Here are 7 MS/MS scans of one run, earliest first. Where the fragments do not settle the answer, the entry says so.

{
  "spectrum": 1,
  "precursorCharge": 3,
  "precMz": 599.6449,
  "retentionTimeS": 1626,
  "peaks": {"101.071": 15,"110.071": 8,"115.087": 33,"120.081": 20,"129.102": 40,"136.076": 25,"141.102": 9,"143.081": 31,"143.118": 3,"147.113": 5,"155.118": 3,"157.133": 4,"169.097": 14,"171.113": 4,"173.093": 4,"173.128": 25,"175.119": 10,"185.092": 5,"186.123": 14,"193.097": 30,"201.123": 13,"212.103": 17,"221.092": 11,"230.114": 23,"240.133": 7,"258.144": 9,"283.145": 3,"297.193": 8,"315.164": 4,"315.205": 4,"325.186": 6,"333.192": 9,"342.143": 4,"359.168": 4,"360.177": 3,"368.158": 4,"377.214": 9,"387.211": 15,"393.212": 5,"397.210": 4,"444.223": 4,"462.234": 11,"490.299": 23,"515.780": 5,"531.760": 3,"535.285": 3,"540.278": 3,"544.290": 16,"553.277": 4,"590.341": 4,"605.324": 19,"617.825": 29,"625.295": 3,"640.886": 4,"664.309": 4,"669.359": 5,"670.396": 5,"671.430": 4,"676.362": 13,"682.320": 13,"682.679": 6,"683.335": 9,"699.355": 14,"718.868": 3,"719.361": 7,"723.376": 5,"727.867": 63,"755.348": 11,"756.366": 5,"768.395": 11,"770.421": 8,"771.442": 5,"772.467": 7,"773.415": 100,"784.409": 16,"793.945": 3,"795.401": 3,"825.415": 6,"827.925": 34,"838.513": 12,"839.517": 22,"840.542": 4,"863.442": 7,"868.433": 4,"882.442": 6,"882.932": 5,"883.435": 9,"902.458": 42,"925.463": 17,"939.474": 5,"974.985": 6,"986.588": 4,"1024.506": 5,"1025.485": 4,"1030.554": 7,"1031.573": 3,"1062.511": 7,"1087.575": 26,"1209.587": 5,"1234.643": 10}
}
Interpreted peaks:
a2 115.087
F immonium 120.081
Y immonium 136.076
internal-PA-CO 141.102
b2 143.081
internal-LG-CO 143.118
internal-PA 169.097
internal-LG 171.113
internal-SL-CO 173.128
y1 175.119
internal-GK 186.123
internal-GY-CO 193.097
internal-SL 201.123
b3-H2O 212.103
internal-GY 221.092
b3 230.114
internal-KE-H2O 240.133
internal-KE 258.144
internal-GKE 315.164
b4-H2O 325.186
internal-FGK 333.192
internal-GYF 368.158
y3 377.214
y7²⁺ 387.211
internal-PADL 397.210
internal-FGKE 462.234
y4 490.299
y9²⁺ 515.780
y10-H2O²⁺ 535.285
y10²⁺ 544.290
y5 605.324
y11²⁺ 617.825
y6 676.362
y12²⁺ 699.355
y13-H2O²⁺ 718.868
y13-NH3²⁺ 719.361
y13²⁺ 727.867
y7 773.415
y14²⁺ 784.409
y15²⁺ 827.925
y16²⁺ 863.442
y8 902.458
b10 1024.506
y9 1030.554
y10 1087.575
y11 1234.643
Potential peptides:
1) AASLGYFGKEPADLTTR, 99%
Intensity explained: 69%
Measured neutral mass: 1795.913 Da

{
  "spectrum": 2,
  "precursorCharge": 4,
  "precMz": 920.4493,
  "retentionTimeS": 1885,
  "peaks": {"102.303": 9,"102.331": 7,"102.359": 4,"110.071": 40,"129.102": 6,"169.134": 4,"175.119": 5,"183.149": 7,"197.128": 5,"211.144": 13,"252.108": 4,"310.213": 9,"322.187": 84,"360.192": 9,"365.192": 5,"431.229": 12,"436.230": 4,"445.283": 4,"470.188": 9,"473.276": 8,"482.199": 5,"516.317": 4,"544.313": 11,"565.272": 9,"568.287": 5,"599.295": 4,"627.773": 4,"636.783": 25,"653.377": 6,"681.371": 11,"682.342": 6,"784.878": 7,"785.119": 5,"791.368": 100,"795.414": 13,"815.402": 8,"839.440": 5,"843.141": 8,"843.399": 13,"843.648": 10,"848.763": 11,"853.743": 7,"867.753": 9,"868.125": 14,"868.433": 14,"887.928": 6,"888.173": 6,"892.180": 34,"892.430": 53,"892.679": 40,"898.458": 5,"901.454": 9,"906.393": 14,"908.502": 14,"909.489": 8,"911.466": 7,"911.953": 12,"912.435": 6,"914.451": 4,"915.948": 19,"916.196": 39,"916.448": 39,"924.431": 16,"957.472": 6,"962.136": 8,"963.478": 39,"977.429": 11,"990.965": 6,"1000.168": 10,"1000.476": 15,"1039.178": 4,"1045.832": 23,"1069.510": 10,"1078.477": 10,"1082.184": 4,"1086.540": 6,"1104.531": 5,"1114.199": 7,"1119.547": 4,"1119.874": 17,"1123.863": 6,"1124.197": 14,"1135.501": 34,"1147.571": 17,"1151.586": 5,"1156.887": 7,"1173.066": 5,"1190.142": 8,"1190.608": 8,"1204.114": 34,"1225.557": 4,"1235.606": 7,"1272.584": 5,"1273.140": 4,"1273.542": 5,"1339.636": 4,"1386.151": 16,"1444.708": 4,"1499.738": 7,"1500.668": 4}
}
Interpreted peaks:
H immonium 110.071
internal-PV-CO 169.134
y1 175.119
a2 183.149
internal-PV 197.128
b2 211.144
internal-HN 252.108
b3 310.213
y2 322.187
internal-PVY 360.192
internal-HNI 365.192
internal-PVYA 431.229
internal-AHNI 436.230
a4 445.283
internal-PEGAD 470.188
b4 473.276
a5 516.317
b5 544.313
y5 565.272
internal-PVYAH 568.287
y12-H2O²⁺ 627.773
y12²⁺ 636.783
a6 653.377
b6 681.371
b12²⁺ 682.342
y7 791.368
b7 795.414
y22³⁺ 815.402
y30⁴⁺ 843.141
y30⁴⁺ 13C 843.399
y30⁴⁺ 13C2 843.648
b22³⁺ 848.763
y23³⁺ 853.743
y32⁴⁺ 892.180
y32⁴⁺ 13C 892.430
y32⁴⁺ 13C2 892.679
b15²⁺ 898.458
b24³⁺ 901.454
y8 906.393
b8 908.502
precursor-H2O⁴⁺ 915.948
precursor-NH3⁴⁺ 916.196
precursor-NH3⁴⁺ 13C 916.448
y25³⁺ 924.431
y26³⁺ 962.136
b26³⁺ 963.478
y9 977.429
y28³⁺ 1045.832
y29³⁺ 1069.510
y10 1078.477
b31³⁺ 1119.874
y30³⁺ 1123.863
y30³⁺ 13C 1124.197
y11 1135.501
b20²⁺ 1147.571
y31³⁺ 1156.887
b21²⁺ 1204.114
b11 1235.606
y25²⁺ 1386.151
b26²⁺ 1444.708
Potential peptides:
1) IPVYAHNIPDDQIYRPSAWGLHGTADPEGADFR, 99%
Intensity explained: 79%
Measured neutral mass: 3677.768 Da

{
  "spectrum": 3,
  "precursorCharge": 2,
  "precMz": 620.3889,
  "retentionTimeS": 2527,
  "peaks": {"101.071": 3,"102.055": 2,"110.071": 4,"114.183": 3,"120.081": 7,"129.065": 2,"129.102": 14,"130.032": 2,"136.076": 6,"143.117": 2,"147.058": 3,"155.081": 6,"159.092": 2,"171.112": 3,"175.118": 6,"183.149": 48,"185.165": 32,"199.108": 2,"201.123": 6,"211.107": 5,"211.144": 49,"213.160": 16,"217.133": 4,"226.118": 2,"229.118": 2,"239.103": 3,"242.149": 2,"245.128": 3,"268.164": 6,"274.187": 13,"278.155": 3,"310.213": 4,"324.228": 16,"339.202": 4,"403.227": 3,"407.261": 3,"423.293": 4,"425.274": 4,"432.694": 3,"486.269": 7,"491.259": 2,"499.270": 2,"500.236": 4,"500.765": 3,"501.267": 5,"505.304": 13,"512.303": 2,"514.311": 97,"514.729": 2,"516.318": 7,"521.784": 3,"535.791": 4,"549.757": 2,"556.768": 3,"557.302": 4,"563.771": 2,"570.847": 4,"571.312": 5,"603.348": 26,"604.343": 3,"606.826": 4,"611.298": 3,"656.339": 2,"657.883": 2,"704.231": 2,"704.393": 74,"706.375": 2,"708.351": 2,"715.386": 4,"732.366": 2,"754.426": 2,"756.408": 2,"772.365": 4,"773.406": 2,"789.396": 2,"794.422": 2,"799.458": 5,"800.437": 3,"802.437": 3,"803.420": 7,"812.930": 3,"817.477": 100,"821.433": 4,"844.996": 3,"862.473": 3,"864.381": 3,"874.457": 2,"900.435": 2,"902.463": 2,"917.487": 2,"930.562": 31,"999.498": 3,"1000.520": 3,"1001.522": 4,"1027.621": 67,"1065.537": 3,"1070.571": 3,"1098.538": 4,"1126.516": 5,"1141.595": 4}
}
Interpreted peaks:
E immonium 102.055
y1 175.118
internal-LP-CO 183.149
a2 185.165
internal-SL 201.123
internal-EV-H2O 211.107
internal-LP 211.144
b2 213.160
internal-EV 229.118
y2 274.187
b3 310.213
internal-LPL 324.228
y3 403.227
b4 423.293
internal-PLLT 425.274
y9-H2O²⁺ 505.304
internal-PLLTS 512.303
y9²⁺ 514.311
y4 516.318
y10²⁺ 570.847
y5 603.348
y6 704.393
y7-H2O 799.458
y7 817.477
y8 930.562
y9 1027.621
Potential peptides:
1) VLPLLTSLEVR, 99%
Intensity explained: 72%
Measured neutral mass: 1238.763 Da

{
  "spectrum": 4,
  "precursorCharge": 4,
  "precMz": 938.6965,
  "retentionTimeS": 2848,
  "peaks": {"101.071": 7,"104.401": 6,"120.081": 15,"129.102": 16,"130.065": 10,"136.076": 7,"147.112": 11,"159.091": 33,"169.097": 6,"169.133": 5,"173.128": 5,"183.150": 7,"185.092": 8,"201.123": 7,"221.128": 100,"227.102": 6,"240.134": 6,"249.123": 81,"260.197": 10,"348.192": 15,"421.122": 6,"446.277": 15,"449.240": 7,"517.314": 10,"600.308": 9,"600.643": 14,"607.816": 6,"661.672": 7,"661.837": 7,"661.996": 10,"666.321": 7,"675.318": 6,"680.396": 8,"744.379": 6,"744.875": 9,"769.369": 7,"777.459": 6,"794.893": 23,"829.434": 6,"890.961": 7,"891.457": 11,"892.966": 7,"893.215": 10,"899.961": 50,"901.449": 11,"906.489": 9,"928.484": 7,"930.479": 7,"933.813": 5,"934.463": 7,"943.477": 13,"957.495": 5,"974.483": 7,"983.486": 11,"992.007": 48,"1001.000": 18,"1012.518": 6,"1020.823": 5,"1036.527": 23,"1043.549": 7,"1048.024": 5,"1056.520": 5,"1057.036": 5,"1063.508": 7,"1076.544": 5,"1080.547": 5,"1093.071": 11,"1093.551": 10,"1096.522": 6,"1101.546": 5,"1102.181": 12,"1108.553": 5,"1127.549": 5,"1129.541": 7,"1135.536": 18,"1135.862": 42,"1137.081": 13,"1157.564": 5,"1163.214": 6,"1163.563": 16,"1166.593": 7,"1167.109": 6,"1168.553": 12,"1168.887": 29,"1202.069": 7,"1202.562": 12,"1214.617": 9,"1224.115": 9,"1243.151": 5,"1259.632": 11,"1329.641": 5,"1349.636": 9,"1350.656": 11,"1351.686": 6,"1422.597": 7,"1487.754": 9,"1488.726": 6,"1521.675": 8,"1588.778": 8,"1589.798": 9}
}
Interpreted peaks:
F immonium 120.081
y1-H2O 129.102
y1 147.112
W immonium 159.091
internal-VT-CO 173.128
internal-PS 185.092
internal-VT 201.123
a2 221.128
internal-EP 227.102
b2 249.123
y2 260.197
b3 348.192
internal-MGCE 421.122
y3 446.277
b4 449.240
y4 517.314
y16³⁺ 600.308
y16³⁺ 13C 600.643
y10²⁺ 607.816
y18³⁺ 661.672
b11-H2O²⁺ 666.321
b11²⁺ 675.318
y13²⁺ 744.379
y13²⁺ 13C 744.875
b13²⁺ 769.369
y6 777.459
y14²⁺ 794.893
y16-H2O²⁺ 890.961
y16-NH3²⁺ 891.457
y16²⁺ 899.961
y17-H2O²⁺ 934.463
y17²⁺ 943.477
y18-NH3²⁺ 983.486
y18²⁺ 992.007
y8 1043.549
y19-NH3²⁺ 1048.024
y19²⁺ 1056.520
y28³⁺ 1063.508
b9 1076.544
y21-H2O²⁺ 1127.549
y30³⁺ 1135.536
y30³⁺ 13C 1135.862
b10 1163.563
y31³⁺ 1168.553
y31³⁺ 13C 1168.887
y22²⁺ 1202.069
b32³⁺ 1202.562
y10 1214.617
y11 1329.641
b11 1349.636
y13 1487.754
y14 1588.778
Potential peptides:
1) TFVTDELNRSWMGCEPSPITGTDGNHEFLAWLK, 99%
Intensity explained: 68%
Measured neutral mass: 3750.757 Da

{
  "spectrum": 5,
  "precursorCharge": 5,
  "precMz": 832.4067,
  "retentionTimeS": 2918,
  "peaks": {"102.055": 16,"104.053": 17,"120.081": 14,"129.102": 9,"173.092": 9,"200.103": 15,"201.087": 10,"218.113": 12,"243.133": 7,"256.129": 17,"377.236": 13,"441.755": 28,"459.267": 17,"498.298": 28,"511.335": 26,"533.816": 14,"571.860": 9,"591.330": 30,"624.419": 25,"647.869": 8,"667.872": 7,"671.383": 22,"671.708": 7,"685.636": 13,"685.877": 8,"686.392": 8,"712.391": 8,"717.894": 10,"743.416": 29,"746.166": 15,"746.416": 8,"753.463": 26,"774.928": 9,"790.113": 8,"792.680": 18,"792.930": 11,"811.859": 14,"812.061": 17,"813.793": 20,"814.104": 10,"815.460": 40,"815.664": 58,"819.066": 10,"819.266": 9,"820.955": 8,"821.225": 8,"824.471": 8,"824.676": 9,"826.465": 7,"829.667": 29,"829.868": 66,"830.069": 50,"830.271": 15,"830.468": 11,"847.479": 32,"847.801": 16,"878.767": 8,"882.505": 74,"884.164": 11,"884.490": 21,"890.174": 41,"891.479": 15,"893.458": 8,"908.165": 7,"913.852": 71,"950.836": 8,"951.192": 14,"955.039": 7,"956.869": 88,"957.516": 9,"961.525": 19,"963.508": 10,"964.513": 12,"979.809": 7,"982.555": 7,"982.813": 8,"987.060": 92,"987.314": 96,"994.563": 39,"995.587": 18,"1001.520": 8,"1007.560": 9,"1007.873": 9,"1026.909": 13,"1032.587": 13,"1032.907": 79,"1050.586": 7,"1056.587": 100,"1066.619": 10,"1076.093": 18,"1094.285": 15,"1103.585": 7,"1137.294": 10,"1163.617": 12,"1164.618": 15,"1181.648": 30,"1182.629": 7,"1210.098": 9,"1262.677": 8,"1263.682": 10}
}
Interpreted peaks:
E immonium 102.055
M immonium 104.053
F immonium 120.081
b2 173.092
b3-H2O 256.129
y4 459.267
y6 686.392
y7 743.416
y9 961.525
y11 1103.585
b22²⁺ 1210.098
Potential peptides:
1) ATTMPLVFQSRDWTHGVYVGATMGSEMTAAAFGNIGQVR, 60%
Measured neutral mass: 4156.997 Da

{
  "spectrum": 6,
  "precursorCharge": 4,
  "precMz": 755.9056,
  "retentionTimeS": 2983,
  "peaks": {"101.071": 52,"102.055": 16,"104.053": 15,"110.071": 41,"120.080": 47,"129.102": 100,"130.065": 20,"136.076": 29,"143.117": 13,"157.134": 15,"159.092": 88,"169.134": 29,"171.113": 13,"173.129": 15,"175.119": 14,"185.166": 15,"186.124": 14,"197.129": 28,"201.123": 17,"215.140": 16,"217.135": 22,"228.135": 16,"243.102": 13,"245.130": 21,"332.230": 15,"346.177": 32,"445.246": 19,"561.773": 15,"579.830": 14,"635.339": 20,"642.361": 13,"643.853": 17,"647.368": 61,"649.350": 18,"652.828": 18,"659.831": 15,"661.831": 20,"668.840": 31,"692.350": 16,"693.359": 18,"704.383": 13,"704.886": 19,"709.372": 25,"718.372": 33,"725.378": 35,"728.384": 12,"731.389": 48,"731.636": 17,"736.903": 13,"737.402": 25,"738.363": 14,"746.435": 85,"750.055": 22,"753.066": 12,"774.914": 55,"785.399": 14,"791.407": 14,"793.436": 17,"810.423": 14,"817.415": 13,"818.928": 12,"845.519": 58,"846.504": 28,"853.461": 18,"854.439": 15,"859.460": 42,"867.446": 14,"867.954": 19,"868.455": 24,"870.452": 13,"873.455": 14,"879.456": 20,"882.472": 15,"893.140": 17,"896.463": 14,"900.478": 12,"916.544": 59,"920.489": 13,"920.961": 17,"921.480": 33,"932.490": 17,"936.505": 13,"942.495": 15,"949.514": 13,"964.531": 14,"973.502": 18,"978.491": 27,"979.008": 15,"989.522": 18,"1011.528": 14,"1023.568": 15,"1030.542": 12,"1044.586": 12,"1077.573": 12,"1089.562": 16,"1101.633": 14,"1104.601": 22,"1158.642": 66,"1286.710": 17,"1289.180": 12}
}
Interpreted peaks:
Q immonium 101.071
E immonium 102.055
H immonium 110.071
F immonium 120.080
y1-H2O 129.102
internal-AV-CO 143.117
W immonium 159.092
a2 169.134
internal-AV 171.113
internal-IS-CO 173.129
internal-GK 186.124
b2 197.129
internal-IS 201.123
internal-PF-CO 217.135
internal-PF 245.130
y3 332.230
internal-PFT 346.177
b4 445.246
b10²⁺ 561.773
y12²⁺ 579.830
y13-NH3²⁺ 635.339
y13²⁺ 643.853
y6 647.368
b12-H2O²⁺ 652.828
b12²⁺ 661.831
b13-H2O²⁺ 709.372
b13²⁺ 718.372
y14-NH3²⁺ 728.384
y14²⁺ 736.903
y7 746.435
b14²⁺ 774.914
y15²⁺ 793.436
y8 845.519
y24³⁺ 859.460
b15²⁺ 867.954
b15²⁺ 13C 868.455
y25³⁺ 893.140
y9 916.544
y10 1044.586
y11 1101.633
y12 1158.642
y13 1286.710
Potential peptides:
1) VPFTPGAWHEISLLWQGGQAVVSLDGKK, 99%
Intensity explained: 56%
Measured neutral mass: 3019.593 Da

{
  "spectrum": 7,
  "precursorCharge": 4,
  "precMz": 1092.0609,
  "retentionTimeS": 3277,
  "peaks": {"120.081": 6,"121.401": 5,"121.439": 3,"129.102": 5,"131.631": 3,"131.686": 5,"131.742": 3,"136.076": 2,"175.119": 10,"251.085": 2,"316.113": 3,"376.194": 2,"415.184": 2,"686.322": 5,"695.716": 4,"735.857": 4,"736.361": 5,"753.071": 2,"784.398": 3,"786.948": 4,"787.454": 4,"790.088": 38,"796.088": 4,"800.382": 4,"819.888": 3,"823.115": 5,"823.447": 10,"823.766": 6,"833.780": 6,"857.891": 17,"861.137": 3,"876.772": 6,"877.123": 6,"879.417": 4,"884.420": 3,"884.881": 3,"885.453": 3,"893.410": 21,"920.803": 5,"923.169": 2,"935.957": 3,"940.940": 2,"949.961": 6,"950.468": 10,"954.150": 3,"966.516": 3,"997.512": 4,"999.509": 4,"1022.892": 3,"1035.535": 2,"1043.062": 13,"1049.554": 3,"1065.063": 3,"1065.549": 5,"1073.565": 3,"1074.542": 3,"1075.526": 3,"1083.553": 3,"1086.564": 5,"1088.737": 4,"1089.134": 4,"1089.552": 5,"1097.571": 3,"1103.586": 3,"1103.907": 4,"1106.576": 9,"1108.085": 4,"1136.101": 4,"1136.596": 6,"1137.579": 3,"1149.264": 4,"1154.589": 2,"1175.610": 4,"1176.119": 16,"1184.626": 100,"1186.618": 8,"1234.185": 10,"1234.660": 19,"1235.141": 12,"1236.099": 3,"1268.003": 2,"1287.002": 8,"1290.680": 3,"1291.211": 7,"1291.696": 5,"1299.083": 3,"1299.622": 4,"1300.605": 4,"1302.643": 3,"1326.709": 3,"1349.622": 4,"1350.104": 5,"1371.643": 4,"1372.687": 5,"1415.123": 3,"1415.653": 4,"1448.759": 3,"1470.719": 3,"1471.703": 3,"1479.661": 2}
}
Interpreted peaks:
F immonium 120.081
Y immonium 136.076
y1 175.119
b2 251.085
internal-EDA 316.113
internal-AVED 415.184
b13²⁺ 686.322
y17³⁺ 695.716
b14²⁺ 735.857
b14²⁺ 13C 736.361
y20³⁺ 790.088
b15²⁺ 800.382
y21³⁺ 823.115
y21³⁺ 13C 823.447
b16²⁺ 857.891
b17²⁺ 893.410
b18-H2O²⁺ 940.940
b18²⁺ 949.961
b18²⁺ 13C 950.468
y17²⁺ 1043.062
y19²⁺ 1136.101
y19²⁺ 13C 1136.596
y20-H2O²⁺ 1175.610
y20-NH3²⁺ 1176.119
y20²⁺ 1184.626
y31³⁺ 1186.618
b12 1300.605
b13 1371.643
b14 1470.719
Potential peptides:
1) FCGSLGDQIHEIAVEDALVPGEPFWSNYVRGVLANLHRR, 90%
Intensity explained: 51%
Measured neutral mass: 4364.214 Da

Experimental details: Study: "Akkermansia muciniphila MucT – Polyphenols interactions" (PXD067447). Species: Akkermansia muciniphila ATCC BAA-835. Sample details: strain: MucT (ATCC BAA-835); material: cells; medium: basal medium; treatment: vehicle control; time: 21 h. Protein digestion was performed with trypsin. Instrument: Orbitrap Exploris 480; fragmentation: HCD.